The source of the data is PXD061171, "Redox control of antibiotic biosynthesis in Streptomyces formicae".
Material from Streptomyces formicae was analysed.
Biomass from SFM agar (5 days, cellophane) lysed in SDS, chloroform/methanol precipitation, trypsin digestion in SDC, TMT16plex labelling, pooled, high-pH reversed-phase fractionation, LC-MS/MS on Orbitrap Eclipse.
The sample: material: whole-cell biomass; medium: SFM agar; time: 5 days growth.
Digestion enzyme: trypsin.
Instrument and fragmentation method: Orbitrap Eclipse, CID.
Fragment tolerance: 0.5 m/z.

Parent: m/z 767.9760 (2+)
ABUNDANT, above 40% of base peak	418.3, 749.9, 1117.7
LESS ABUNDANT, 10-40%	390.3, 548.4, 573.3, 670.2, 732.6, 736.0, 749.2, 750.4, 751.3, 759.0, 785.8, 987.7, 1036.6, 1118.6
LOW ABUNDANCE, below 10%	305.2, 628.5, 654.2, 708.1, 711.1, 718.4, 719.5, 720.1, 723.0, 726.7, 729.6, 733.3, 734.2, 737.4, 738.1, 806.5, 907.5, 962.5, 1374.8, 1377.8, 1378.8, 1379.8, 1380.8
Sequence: [TMTpro]-IPITGSNPK[TMTpro]
Chance of being right: 0.99
Molecular formula: C57[13C]14H121N13[15N]4O19
Theoretical neutral mass: 1533.9376 Da
Error: -0.1 ppm
Cleavages seen: 4 of 8
Neutral mass: 1533.937 Da
Order not fixed by the main ion series: P2-I3, G5-N7, P8-K9
Ions assigned: y8 at 1117.7, b1 at 418.3, precursor-H2O^2 at 759.0, y2 at 548.4, y8+i at 1118.6, a1 at 390.3, b7 at 987.7, y6 at 907.5, b3 at 628.5, b4 at 729.6, y5 at 806.5